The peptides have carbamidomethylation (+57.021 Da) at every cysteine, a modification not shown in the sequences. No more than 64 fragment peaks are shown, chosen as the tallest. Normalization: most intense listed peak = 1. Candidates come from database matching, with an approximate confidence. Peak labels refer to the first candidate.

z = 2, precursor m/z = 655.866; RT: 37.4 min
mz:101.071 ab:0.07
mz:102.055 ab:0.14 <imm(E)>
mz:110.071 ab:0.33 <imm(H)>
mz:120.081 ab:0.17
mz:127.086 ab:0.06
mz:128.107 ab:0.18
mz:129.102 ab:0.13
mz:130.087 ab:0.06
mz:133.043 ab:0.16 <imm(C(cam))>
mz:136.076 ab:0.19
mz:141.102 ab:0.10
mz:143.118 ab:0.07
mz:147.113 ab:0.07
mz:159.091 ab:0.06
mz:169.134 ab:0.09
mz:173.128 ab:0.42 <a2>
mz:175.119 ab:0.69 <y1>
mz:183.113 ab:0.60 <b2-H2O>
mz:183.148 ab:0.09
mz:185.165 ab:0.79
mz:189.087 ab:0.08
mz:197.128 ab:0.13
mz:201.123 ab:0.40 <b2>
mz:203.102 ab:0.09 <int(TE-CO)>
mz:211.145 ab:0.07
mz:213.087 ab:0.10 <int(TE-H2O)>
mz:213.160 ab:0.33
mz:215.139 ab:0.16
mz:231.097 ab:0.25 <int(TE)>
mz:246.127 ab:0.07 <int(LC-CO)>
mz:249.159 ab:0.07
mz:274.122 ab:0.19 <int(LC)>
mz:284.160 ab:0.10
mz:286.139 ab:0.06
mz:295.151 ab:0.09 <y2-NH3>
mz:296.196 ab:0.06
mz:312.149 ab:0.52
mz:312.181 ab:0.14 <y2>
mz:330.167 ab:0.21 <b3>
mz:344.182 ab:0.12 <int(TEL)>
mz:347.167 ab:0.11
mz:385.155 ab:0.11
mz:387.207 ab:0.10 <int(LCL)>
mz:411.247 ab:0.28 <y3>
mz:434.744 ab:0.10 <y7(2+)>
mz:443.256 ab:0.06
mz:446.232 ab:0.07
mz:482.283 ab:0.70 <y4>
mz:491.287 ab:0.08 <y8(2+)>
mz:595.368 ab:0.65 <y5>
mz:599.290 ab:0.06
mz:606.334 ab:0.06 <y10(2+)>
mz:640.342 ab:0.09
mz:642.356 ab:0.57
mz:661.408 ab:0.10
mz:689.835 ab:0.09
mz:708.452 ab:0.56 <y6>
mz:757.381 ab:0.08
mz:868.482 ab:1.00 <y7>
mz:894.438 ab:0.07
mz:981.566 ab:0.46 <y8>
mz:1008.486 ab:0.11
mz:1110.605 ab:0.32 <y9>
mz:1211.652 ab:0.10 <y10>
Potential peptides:
1. VTELCLLAVHR, confident
Chemical formula: C57H99N17O16S
Explained intensity: 62%
Backbone bonds with an ion: 10 of 10
From protein: Three-prime repair exonuclease 1 (TREX1, Q9NSU2)
Organism: Homo sapiens
Order not shown by the fragments: none

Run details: Species: Homo sapiens. Recorded for this sample: run type: fraction series; strain: HCCLM3; material: cells; health: hepatocellular carcinoma; method: Q Exactive, data-dependent LC-MS/MS. Fragmentation type: HCD.